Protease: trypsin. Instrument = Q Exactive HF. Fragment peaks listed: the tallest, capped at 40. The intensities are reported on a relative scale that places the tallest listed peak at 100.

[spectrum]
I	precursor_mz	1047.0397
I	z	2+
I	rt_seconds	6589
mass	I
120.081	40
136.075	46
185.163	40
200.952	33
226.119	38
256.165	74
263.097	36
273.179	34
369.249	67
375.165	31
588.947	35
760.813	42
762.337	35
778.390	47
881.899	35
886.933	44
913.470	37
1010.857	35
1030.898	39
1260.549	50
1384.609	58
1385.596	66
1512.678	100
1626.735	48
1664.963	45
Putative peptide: GVVLVLGAGDTAFDC(cam)ATSALR
Confidence: 90%
Modifications: carbamidomethylation on C15; Intensity explained: 33%; Cleavages seen: 5 of 20; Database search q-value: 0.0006; Order taken from the database: G1-V3, V5-L6, G7-A8, G9-D14, C15-R21
Fragment matches: imm(F) (120.081); b3 (256.165); b4 (369.249); y7 (778.390); y13 (1384.609); y15 (1512.678)